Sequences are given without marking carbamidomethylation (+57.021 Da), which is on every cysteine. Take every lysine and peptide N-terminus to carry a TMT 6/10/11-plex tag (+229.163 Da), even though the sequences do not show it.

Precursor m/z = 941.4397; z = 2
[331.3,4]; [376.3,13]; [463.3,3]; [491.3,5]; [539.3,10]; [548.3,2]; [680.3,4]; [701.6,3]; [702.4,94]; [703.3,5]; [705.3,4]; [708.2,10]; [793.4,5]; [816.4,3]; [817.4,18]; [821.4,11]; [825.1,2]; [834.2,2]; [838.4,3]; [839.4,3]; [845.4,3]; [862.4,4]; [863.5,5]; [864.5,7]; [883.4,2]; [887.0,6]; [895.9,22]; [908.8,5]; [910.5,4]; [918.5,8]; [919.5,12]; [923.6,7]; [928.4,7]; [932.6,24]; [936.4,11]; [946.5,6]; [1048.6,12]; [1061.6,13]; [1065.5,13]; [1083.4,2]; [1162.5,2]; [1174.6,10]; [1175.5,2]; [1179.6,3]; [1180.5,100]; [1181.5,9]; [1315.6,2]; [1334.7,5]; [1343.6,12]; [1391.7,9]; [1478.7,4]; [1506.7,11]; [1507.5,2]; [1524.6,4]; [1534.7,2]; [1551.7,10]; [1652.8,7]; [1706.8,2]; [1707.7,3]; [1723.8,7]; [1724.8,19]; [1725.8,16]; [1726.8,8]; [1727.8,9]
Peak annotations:
  1180.5 b_8
  702.4 y_3
  932.6 precursor-H2O^2
  817.4 y_4
  376.3 y_1
  1065.5 b_7
  1061.6 y_6
  1343.6 b_9
  919.5 b_6-NH3
  821.4 b_5
  936.4 b_6
  1506.7 b_10
  708.2 b_4
  1551.7 y_10
  539.3 y_2
  1174.6 y_7
  1391.7 y_9
  1181.5 b_8+i
  918.5 b_6-H2O
  928.4 y_5-H2O
  946.5 y_5
  703.3 y_3+i
  1334.7 y_8
  793.4 a_5
  491.3 b_2
  1478.7 a_10
  331.3 b_1
  680.3 a_4
  463.3 a_2
  1162.5 b_8-H2O
  1315.6 a_9
  548.3 b_3
  1534.7 y_10-NH3
  1175.5 y_7+i
Rank 1: TCGCLDEDYYK (99%)
Chemical formula: C75[13C]8H126N16[15N]2O27S2; Mass error: -2.2 ppm; Cleavages seen: 10 of 10; Observed mass: 1880.865 Da

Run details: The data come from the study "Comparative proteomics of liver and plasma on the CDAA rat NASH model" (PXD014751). Taxon: Rattus norvegicus. Sample conditions: strain: Han Wistar (RjHan:WI); time: 12 weeks on diet; diet: CDAA and CSAA animals mixed in one TMT plex. The digesting enzyme was trypsin. Mass spectrometer: Orbitrap Fusion Lumos. Fragmentation method: CID. The fragment scans are low resolution (about ±0.5 m/z).